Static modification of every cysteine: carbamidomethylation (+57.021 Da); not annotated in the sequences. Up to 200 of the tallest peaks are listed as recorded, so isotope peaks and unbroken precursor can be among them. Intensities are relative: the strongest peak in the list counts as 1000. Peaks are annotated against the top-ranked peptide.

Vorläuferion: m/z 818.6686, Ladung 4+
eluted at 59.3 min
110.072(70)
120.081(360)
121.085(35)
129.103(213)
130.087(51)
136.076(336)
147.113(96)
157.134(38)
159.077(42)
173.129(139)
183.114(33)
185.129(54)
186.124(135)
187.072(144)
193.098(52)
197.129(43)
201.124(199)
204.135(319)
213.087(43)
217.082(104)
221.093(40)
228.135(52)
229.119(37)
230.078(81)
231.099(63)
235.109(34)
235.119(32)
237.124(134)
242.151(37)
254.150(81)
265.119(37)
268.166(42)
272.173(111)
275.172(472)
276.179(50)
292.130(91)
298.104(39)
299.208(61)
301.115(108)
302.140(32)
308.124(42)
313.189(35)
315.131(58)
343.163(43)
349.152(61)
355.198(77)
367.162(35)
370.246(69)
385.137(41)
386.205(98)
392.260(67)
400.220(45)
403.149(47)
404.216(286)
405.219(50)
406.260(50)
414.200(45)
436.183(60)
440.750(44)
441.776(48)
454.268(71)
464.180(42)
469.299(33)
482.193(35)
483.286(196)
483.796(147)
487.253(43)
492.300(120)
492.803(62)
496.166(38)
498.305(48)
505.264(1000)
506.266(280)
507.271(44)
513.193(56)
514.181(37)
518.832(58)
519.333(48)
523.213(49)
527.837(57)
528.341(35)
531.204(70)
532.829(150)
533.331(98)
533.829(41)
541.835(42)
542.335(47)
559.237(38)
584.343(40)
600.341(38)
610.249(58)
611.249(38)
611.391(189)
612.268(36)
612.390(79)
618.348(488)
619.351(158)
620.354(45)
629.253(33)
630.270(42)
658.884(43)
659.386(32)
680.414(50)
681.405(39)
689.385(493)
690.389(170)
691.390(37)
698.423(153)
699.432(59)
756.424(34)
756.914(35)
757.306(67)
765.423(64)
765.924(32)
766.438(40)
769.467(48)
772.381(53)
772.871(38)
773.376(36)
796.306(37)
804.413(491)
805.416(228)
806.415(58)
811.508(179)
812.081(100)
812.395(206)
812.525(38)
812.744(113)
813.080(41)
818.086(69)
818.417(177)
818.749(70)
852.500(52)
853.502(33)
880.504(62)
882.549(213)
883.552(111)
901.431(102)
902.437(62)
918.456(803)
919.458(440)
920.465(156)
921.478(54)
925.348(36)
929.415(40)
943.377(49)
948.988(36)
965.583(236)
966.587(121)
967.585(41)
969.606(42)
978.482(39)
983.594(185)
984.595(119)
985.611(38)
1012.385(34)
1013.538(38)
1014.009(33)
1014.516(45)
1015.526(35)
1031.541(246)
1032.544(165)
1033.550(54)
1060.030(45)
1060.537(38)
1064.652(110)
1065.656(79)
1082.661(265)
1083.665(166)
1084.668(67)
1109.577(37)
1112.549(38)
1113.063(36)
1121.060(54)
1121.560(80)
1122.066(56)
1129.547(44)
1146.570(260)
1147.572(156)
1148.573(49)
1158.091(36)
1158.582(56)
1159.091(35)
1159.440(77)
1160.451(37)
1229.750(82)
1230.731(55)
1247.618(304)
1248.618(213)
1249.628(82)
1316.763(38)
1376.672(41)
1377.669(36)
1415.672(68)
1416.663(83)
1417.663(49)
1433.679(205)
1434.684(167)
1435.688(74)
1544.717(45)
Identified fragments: 147.113 y1+ +K, 204.135 y2+ +G, 275.172 y3+ +A, 404.216 y4+ +E, 505.264 y5+ +T, 618.348 y6+ +I, 689.385 y7+ +A, 804.413 y8+ +D, 918.456 y9+ +N, 1031.541 y10+ +L, 1146.570 y11+ +D, 1247.618 y12+ +T, 1376.672 y13+ +E, 1433.679 y14+ +G, 299.208 b3+ +IGK, 370.246 b4+ +A, 611.391 b6+ +LQ, 698.423 b7+ +S, 811.508 b8+ +L, 406.260 b8++, 882.549 b9+ +A, 441.776 b9++, 983.594 b10+ +T, 492.300 b10++, 1082.661 b11+ +V, 541.835 b11++, 1316.763 b13+ +FS, 658.884 b13++, 1121.060 b22++, 129.103 y1-H2O+, 130.087 y1-NH3+, 186.124 y2-H2O+, 386.205 y4-H2O+, 487.253 y5-H2O+, 600.341 y6-H2O+, 901.431 y9-NH3+, 1013.538 y10-H2O+, 1014.516 y10-NH3+, 1129.547 y11-NH3+, 1415.672 y14-H2O+, 1416.663 y14-NH3+, 1544.717 y15-NH3+, 680.414 b7-H2O+, 965.583 b10-H2O+, 1064.652 b11-H2O+, 532.829 b11-H2O++, 765.423 b16-H2O++, 1112.549 b22-NH3++, 157.134 internal AL-CO, 159.077 internal GE-CO, 173.129 internal SL-CO, 183.114 internal SL-H2O, 185.129 internal AL, 187.072 internal GE, 193.098 internal GY-CO, 201.124 internal SL, 213.087 internal ET-H2O, 217.082 internal TD, 221.093 internal GY, 228.135 internal LN, 229.119 internal DL, 230.078 internal ND, 231.099 internal ET, 235.109 internal FS, 242.151 internal LQ, 292.130 internal YQ, 301.115 internal NDA, 308.124 internal SGY, 313.189 internal ALQ, 315.131 internal QGE, 343.163 internal DLN, 349.152 internal GYQ, 400.220 internal ALQS, 403.149 internal GETD, 414.200 internal LNDA, 436.183 internal SGYQ, 120.081 immonium F, 136.076 immonium Y, 121.085 immonium F isotope, 405.219 y4+ isotope, 492.803 b10++ isotope, 506.266 y5+ isotope, 507.271 y5+ 2nd isotope, 533.331 b11-H2O++ isotope, 533.829 b11-H2O++ 2nd isotope, 542.335 b11++ isotope, 612.390 b6+ isotope, 619.351 y6+ isotope, 620.354 y6+ 2nd isotope, 659.386 b13++ isotope, 690.389 y7+ isotope, 691.390 y7+ 2nd isotope, 699.432 b7+ isotope, 765.924 b16-H2O++ isotope, 805.416 y8+ isotope, 806.415 y8+ 2nd isotope, 883.552 b9+ isotope, 902.437 y9-NH3+ isotope, 919.458 y9+ isotope, 920.465 y9+ 2nd isotope, 966.587 b10-H2O+ isotope, 967.585 b10-H2O+ 2nd isotope, 984.595 b10+ isotope, 1015.526 y10-NH3+ isotope, 1032.544 y10+ isotope, 1033.550 y10+ 2nd isotope, 1065.656 b11-H2O+ isotope, 1083.665 b11+ isotope, 1084.668 b11+ 2nd isotope, 1121.560 b22++ isotope, 1122.066 b22++ 2nd isotope, 1147.572 y11+ isotope, 1148.573 y11+ 2nd isotope, 1248.618 y12+ isotope, 1249.628 y12+ 2nd isotope, 1377.669 y13+ isotope, 1417.663 y14-NH3+ isotope, 1434.684 y14+ isotope, 1435.688 y14+ 2nd isotope
Top candidate: IGKALQSLATVFSSSGYQGETDLNDAITEAGK [99%]
PTMs: none | Molecular formula: C141H227N37O52 | Theoretical neutral mass: 3270.6256 Da | Explained intensity: 77% | Measured neutral mass: 3270.645 Da

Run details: The material is from Homo sapiens. Proteolysis was carried out with trypsin. Fragmentation was done with HCD.